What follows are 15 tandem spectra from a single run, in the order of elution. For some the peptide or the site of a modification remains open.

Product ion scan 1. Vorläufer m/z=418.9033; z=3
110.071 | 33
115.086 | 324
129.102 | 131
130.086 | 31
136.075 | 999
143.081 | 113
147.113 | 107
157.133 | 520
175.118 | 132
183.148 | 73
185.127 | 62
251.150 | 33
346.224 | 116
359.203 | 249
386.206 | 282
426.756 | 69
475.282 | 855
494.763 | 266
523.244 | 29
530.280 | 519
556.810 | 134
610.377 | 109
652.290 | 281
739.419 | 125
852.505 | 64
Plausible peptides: {"AAYPLEHVAKR": "99%"}
Precursor error: +0.0 ppm | Matched intensity: 52%
Matched peaks:
110.07: immonium H
115.09: a2
136.08: immonium Y
143.08: b2
175.12: y1
426.76: y7^2+
475.28: y8^2+
556.81: y9^2+
610.38: y5
739.42: y6
852.51: y7

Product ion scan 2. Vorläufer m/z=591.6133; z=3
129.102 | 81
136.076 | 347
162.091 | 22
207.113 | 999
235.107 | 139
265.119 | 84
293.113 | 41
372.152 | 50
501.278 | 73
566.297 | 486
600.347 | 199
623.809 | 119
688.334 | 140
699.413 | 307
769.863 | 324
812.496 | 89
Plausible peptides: {"SFYEDPSRPYGVNNK": "90%"}
Precursor error: +0.8 ppm | Matched intensity: 79%
Matched peaks:
129.10: y1-18
136.08: immonium Y
207.11: a2
235.11: b2
265.12: int YE-28
293.11: int YE
566.30: y10^2+
623.81: y11^2+
688.33: y12^2+
769.86: y13^2+

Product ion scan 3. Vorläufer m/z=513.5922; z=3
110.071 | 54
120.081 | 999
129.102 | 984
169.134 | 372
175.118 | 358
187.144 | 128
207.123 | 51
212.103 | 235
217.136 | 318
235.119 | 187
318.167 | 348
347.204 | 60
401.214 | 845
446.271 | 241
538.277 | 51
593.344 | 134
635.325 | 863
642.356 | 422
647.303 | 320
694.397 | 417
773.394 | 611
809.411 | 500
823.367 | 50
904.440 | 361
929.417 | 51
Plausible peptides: {"DGRVTIMMPHPER": "99%"}
Precursor error: +3.5 ppm | Matched intensity: 46%
Matched peaks:
110.07: immonium H
175.12: y1
207.12: int PH-28
235.12: int PH
318.17: y5^2+
401.21: y3
538.28: y4
635.33: y5
642.36: b6
773.39: b7
904.44: b8

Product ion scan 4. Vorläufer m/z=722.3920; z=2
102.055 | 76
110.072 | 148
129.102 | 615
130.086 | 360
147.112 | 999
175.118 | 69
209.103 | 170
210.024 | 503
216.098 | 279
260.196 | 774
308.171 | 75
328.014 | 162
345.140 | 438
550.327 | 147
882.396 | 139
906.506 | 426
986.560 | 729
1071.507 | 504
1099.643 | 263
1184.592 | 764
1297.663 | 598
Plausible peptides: {"SGAELGAAREEILK": "90%"}
Precursor error: -2.4 ppm | Matched intensity: 79%
Matched peaks:
102.06: immonium E
129.10: y1-18
130.09: y1-17
147.11: y1
216.10: b3
260.20: y2
345.14: b4
550.33: y10^2+
986.56: y9
1071.51: b11
1099.64: y10
1184.59: b12
1297.66: b13

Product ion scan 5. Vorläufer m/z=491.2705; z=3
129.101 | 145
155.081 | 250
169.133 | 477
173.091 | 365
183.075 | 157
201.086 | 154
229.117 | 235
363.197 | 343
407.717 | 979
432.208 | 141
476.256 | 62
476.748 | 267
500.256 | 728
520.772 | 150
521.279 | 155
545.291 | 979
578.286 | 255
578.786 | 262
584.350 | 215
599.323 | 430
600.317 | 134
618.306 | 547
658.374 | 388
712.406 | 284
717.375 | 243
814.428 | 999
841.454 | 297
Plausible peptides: {"KSTDLIPVEEGVGK": "90%"}
Precursor error: -2.2 ppm | Matched intensity: 48%
Matched peaks:
129.10: y1-18
229.12: int DL
407.72: y8^2+
432.21: b4
545.29: b5
618.31: y6
658.37: b6
717.38: y7
814.43: y8
Probable second peptide in the scan: EALDAQELVHSTR [z=3] - b2 201.09, y3 363.20, y4 500.26, y5 599.32, y6 712.41, y7 841.45

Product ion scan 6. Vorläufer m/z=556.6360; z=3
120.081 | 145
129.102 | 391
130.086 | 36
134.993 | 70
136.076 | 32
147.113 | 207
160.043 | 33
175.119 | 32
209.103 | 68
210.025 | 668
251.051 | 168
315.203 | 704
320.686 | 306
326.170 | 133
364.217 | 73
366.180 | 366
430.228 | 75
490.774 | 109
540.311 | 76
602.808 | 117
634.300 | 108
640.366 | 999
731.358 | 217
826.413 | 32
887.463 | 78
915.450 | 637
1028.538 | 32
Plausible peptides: {"VDDRIGSTAIPIDPAK": "90%"}
Precursor error: -1.7 ppm | Matched intensity: 61%
Matched peaks:
129.10: y1-18
130.09: y1-17
147.11: y1
315.20: y3
320.69: y6^2+
326.17: int PID
430.23: y4
640.37: y6
887.46: a9
915.45: b9
1028.54: b10

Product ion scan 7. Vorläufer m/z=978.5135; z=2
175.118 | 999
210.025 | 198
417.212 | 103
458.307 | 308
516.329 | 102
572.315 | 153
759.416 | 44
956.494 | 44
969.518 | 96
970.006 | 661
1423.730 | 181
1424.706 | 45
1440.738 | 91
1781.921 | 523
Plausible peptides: {"MTIAVPAERVENEVNKR": "90%"}
Precursor error: -6.8 ppm | Matched intensity: 83%
Matched peaks:
175.12: y1
417.21: b4
516.33: y4
572.32: y9^2+
759.42: y6
969.52: b9
970.01: prec-17^2+
1423.73: y12-17
1440.74: b13
1781.92: b16

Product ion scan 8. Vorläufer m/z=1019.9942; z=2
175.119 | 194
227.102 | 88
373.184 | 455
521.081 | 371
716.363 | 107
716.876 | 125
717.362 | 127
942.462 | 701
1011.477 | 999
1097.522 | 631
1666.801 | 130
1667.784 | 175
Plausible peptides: {"RTDVQNIDLMNLSGFC[+57.0215]R": "60%"}
Matched peaks:
175.12: y1
373.18: b3
942.46: b8
1011.48: prec-17^2+
1097.52: y9
1666.80: y14

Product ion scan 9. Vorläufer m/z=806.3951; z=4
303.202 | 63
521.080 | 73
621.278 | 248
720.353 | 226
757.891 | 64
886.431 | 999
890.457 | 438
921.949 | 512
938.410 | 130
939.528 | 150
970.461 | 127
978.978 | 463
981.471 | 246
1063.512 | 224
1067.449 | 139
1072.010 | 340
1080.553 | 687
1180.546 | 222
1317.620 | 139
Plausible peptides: {"FKGTAGQSFGVWNAGGLNLHLEGDANDYVGK": "90%"}
Precursor error: -0.5 ppm | Matched intensity: 78%
Matched peaks:
303.20: y3
886.43: y17^2+
921.95: y18^2+
938.41: y9
970.46: y19-17^2+
978.98: y19^2+
981.47: b10
1063.51: b11-17
1067.45: y10
1072.01: y20^2+
1080.55: b11
1180.55: y11
1317.62: y12

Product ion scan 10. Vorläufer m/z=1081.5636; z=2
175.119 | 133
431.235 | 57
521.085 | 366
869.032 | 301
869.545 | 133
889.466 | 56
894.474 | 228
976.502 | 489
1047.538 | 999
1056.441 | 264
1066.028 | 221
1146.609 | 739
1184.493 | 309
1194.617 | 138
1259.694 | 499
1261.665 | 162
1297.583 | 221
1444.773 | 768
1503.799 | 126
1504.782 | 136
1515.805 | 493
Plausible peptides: {"GSIFNQAGQLVASSSQEGLIR": "90%"}
Precursor error: -0.0 ppm | Matched intensity: 61%
Matched peaks:
175.12: y1
889.47: y8
976.50: y9
1047.54: y10
1146.61: y11
1259.69: y12
1444.77: y14
1515.81: y15

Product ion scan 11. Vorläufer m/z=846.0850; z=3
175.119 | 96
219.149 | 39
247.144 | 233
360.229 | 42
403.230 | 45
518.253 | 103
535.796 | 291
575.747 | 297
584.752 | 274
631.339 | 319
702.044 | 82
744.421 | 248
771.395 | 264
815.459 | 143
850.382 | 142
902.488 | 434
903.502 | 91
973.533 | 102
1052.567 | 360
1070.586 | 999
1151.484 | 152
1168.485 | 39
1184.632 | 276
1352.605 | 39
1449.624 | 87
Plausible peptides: {"QMGATHAAVADDLANPASAILDIDR": "90%"}
Precursor error: -2.2 ppm | Matched intensity: 86%
Matched peaks:
175.12: y1
403.23: y3
518.25: y4
535.80: y10^2+
575.75: b12-18^2+
584.75: b12^2+
631.34: y5
744.42: y6
815.46: y7
850.38: b9-17
902.49: y8
973.53: y9
1052.57: y10-18
1070.59: y10
1151.48: b12-17
1168.49: b12
1184.63: y11
1352.61: b14
1449.62: b15-17

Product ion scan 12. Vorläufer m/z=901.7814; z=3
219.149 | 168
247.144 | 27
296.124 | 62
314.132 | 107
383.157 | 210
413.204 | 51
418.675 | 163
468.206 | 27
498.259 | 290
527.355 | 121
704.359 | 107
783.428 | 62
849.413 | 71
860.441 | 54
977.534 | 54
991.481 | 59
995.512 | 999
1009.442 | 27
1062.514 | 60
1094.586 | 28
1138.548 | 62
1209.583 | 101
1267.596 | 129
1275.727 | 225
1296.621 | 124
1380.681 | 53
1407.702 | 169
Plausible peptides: {"VFDDGKWTLFSPSEVPDLHDLTGK": "90%"}
Precursor error: -0.2 ppm | Matched intensity: 65%
Matched peaks:
219.15: a2
247.14: b2
296.12: int PSE-18
314.13: int PSE
413.20: int PSEV
498.26: y9^2+
704.36: y13^2+
783.43: y7
995.51: y9
1062.51: b9
1094.59: y10
1209.58: b10
1296.62: b11
1407.70: y13

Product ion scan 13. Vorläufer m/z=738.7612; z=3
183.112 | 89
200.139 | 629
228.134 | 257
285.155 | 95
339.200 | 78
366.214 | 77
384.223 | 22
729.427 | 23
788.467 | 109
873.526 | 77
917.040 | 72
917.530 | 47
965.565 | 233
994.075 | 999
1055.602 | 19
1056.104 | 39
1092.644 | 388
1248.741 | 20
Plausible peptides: {"NIGPSGLVVVIVREDLLGHAR": "45%", "NIGPSGLVVVIVREDLIGHAR": "45%"}
The I/L forms fit the peaks equally well.
Matched peaks (top candidate):
200.14: a2
228.13: b2
285.16: b3
788.47: y14^2+
873.53: y16^2+
917.04: y17^2+
965.57: y18^2+
994.08: y19^2+

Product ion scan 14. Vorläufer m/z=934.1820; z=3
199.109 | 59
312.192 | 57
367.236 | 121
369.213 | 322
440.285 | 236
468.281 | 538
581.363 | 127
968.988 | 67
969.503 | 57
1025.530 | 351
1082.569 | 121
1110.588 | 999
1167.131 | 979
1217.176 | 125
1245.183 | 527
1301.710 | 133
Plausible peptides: {"TPLGVIGIIYESRPNVTIDAASLC[+57.0215]LK": "90%"}
Precursor error: +1.3 ppm | Matched intensity: 96%
Matched peaks:
199.11: b2
312.19: b3
367.24: int PLGV
369.21: b4
440.29: a5
468.28: b5
581.36: b6
968.99: y17^2+
1025.53: y18^2+
1082.57: b21-17^2+
1110.59: y20^2+
1167.13: y21^2+
1245.18: y23^2+
1301.71: y24^2+

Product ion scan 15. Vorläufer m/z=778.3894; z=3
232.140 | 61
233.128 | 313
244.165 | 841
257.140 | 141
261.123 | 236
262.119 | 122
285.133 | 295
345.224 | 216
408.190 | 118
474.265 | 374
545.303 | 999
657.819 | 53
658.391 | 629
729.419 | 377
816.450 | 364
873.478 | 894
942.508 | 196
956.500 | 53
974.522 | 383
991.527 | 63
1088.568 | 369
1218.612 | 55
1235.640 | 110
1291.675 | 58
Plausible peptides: {"TSPYFFNAGLFNTGSALAELGR": "99%"}
Precursor error: -1.0 ppm | Matched intensity: 77%
Matched peaks:
232.14: y2
233.13: int PY-28
261.12: int PY
262.12: int FN
345.22: y3
408.19: int PYF
474.27: y4
545.30: y5
658.39: y6
729.42: y7
816.45: y8
873.48: y9
956.50: y10-18
974.52: y10
1088.57: y11
1218.61: y12-17
1235.64: y12

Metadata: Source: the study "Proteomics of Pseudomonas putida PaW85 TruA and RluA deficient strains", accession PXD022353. The sample material stems from Pseudomonas putida KT2440. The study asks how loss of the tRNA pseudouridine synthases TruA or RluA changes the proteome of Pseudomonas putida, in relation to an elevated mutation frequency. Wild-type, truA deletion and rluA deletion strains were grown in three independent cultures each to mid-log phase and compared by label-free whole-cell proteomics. Sample conditions: strain: PaW85 (KT2440 isogenic); material: whole cells; genotype: wild type; medium: M9 glucose + casamino acids; time: mid-log phase. Digestion: trypsin. Instrument for these spectra: LTQ Orbitrap XL.